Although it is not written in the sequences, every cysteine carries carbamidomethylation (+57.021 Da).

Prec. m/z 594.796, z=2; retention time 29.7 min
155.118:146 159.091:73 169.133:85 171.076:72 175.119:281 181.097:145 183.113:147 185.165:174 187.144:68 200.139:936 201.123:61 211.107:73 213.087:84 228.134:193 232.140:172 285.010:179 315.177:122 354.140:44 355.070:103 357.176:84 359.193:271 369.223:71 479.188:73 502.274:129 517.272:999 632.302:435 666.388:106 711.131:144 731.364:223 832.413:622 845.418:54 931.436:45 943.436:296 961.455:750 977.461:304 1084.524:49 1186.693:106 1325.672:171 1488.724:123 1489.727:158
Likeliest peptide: NIETVDGVEGR
Match confidence: high, 99%
Elemental formula: C48H81N15O20
Calculated mass: 1187.5782 Da
Bond coverage: 7 of 10
Observed mass: 1187.577 Da
Residues the ladder does not order: N1-I2, G7-E9
Identified fragments:
  175.119 y1
  232.140 y2
  517.272 y5
  632.302 y6
  731.364 y7
  832.413 y8
  961.455 y9
  228.134 b2
  357.176 b3
  211.107 b2-NH3
  200.139 a2
  183.113 internal-TV-H2O
  201.123 internal-TV

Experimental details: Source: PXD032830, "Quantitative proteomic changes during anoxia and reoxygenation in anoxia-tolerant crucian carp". Tissue lysis, acetone precipitation, reduction and alkylation, trypsin digestion, ZipTip C18 cleanup; nano-LC on a 50 cm PepMap C18 column with a Q Exactive, data-dependent top-10 HCD, label-free quantification. Recorded for this sample: organism: Carassius carassius. Digestion enzyme: trypsin. Instrument of acquisition: Q Exactive.